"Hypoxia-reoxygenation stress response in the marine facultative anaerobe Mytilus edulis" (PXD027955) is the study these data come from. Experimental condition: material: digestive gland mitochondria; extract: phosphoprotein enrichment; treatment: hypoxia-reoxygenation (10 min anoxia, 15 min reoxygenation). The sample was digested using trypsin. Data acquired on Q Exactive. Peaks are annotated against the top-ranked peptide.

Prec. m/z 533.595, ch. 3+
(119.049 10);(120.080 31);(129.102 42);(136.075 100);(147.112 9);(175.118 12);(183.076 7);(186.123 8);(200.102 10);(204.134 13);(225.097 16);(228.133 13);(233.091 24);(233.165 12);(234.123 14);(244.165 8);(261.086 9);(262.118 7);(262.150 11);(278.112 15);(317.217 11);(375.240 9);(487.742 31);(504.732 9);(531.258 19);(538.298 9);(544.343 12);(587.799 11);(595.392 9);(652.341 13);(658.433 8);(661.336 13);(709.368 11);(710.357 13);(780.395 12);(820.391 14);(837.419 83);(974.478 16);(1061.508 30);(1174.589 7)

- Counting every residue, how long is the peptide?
  It contains 13 residues.

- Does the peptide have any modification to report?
  No, none to report.

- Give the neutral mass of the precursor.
  It is 1597.763 Da, since (m/z − 1.00728) × 3 gives that value.

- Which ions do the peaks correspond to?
  175.118 y1
262.150 y2
538.298 y4
652.341 y5
780.395 y6
837.419 y7
974.478 y8
487.742 y8²⁺
1061.508 y9
531.258 y9²⁺
1174.589 y10
587.799 y10²⁺
661.336 y11²⁺
278.112 b2
820.391 y7-NH3
261.086 b2-NH3
225.097 int(SH)
234.123 int(NF-CO)
262.118 int(NF)
120.080 Imm-F
136.075 Imm-Y

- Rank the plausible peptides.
  YNFLSHGQNYISR - 99%

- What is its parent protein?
  1,4-alpha-glucan branching enzyme (MEDL_23370, A0A8S3RKR2), residues 582 to 594.

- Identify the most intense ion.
  The peak at m/z 136.075 is the ion Imm-Y, which here means the immonium ion of tyrosine.

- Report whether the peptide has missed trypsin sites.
  None present.

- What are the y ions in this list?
  y1, y2, y4, y5, y6, y7, y8, y9, y10 and y11.